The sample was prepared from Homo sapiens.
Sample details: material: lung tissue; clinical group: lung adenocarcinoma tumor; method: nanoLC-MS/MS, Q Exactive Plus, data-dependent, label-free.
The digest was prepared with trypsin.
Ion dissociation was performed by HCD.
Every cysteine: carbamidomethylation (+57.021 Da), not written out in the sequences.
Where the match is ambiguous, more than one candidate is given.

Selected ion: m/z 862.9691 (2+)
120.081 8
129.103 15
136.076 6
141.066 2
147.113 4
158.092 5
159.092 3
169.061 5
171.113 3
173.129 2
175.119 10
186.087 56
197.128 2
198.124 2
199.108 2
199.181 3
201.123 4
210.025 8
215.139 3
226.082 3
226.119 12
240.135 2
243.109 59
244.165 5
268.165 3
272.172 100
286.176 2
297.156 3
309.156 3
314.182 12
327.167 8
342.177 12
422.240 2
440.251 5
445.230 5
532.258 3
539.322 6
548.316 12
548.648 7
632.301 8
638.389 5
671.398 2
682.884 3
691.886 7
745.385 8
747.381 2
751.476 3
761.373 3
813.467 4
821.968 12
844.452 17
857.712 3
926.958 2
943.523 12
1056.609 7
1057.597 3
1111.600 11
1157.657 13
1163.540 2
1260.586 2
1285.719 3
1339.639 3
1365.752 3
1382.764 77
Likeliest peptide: NAGVPQTLVVITSGDPR with an M+1 precursor, 0.90
PTMs: none; Calculated mass: 1722.9264 Da; Bonds covered: 12 of 16; Species: Homo sapiens
Fragment annotation: 272.172: y2, 1382.764: y13, 243.109: b3, 186.087: b2, 844.452: y8, 1157.657: y11, 226.119: PQ internal, 342.177: b4, 943.523: y9, 314.182: a4, 175.119: y1, 745.385: y7, 327.167: PQT internal, 632.301: y6, 1056.609: y10, 691.886: y13 2+, 539.322: PQTLV internal, 440.251: PQTL internal, 638.389: PQTLVV internal, 158.092: a2, 169.061: b2-NH3, 226.082: b3-NH3, 682.884: y13-H2O 2+, 215.139: TL internal, 309.156: PQT-H2O internal, 1285.719: y12, 198.124: PQ-CO internal, 197.128: VP internal